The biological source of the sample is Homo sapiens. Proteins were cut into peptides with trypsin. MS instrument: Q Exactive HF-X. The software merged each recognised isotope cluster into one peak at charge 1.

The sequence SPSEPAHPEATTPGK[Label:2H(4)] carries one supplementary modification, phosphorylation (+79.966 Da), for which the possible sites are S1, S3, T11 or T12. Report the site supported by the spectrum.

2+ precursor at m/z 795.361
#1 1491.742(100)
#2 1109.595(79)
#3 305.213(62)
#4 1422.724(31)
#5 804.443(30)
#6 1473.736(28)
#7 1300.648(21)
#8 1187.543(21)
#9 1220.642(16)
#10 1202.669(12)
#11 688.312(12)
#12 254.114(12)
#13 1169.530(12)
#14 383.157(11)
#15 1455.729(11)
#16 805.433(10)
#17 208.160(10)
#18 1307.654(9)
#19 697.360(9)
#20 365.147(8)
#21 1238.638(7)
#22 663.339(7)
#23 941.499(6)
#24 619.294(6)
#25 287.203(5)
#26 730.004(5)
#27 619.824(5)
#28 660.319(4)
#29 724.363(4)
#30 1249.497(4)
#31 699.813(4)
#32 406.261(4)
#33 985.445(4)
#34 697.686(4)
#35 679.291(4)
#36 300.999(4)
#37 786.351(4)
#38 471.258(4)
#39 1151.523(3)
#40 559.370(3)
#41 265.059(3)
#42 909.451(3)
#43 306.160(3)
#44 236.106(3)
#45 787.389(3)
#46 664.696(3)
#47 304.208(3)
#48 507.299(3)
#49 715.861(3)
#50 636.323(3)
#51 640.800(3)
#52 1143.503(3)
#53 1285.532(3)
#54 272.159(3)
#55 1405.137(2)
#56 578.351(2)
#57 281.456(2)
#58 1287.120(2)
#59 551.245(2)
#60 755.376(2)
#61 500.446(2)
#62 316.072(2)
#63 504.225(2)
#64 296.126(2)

The evidence from b(2) at 265.059, y(13)(2+) at 663.339 and y(14) at 1422.724 fits S1 and not S3. The site that agrees with y(8) at 804.443, y(11) at 1109.595 and y(14) at 1422.724 is S1 and not T11. The modification must be on S1, not on T12, to fit y(8) at 804.443, y(11) at 1109.595 and y(14) at 1422.724. The answer is S1, corresponding to S[Phospho]PSEPAHPEATTPGK[Label:2H(4)].

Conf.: firm
Fragment ions: 1109.595: y(11); 305.213: y(3); 1422.724: y(14); 804.443: y(8); 1187.543: b(12)-H3PO4; 1220.642: y(12)-H2O; 688.312: b(7)-H3PO4; 254.114: b(3)-H3PO4; 383.157: b(4)-H3PO4; 208.160: y(2); 1307.654: y(13)-H2O; 1238.638: y(12); 663.339: y(13)(2+); 941.499: y(9); 287.203: y(3)-H2O; 619.824: y(12)(2+); 406.261: y(4); 985.445: b(10)-H3PO4; 786.351: parent-H2O(2+); 471.258: y(9)(2+); 265.059: b(2); 306.160: int. PAH; 1285.532: b(12); 578.351: y(6); 551.245: b(6)-H3PO4